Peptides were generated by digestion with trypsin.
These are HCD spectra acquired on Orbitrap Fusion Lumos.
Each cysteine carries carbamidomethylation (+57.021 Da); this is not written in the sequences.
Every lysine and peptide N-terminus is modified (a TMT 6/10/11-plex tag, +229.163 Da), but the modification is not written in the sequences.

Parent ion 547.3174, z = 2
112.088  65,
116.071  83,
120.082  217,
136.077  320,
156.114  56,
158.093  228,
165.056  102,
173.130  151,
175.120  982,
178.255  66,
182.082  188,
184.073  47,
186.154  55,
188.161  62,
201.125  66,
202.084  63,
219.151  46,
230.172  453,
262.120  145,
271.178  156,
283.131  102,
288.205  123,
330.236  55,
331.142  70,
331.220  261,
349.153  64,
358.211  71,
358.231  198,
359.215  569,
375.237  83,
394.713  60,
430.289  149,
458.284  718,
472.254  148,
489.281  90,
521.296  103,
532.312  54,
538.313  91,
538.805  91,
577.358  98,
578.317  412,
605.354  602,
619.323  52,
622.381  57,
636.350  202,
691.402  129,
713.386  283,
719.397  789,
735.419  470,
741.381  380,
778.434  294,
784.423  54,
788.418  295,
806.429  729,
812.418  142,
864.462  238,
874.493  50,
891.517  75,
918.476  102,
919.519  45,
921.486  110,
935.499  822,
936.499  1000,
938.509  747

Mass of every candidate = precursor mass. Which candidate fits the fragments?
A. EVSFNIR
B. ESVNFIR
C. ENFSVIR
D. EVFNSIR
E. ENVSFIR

D, which is EVFNSIR. How many b and y ions match? 8 for A, 6 for B, 6 for C, 12 for D and 6 for E.

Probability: 99%
Labelled peaks: y1 at 175.120, y2 at 288.205, y3 at 375.237, y4 at 489.281, y5 at 636.350, y6 at 735.419, b1 at 359.215, b2 at 458.284, b3 at 605.354, b4 at 719.397, b5 at 806.429, b6 at 919.519, y1-NH3 at 158.093, y2-NH3 at 271.178, y3-NH3 at 358.211, y4-NH3 at 472.254, y5-NH3 at 619.323, b5-H2O at 788.418, a1 at 331.220, a2 at 430.289, a3 at 577.358, a4 at 691.402, a5 at 778.434, a6 at 891.517, prec-H2O^2+ at 538.313, prec-NH3^2+ at 538.805, int. SI-CO at 173.130, int. NS-H2O at 184.073, int. SI at 201.125, int. NS at 202.084, int. FN at 262.120, int. FNS-H2O at 331.142, int. FNS at 349.153, immonium R-NH3 at 112.088, immonium F at 120.082, intact tag at 230.172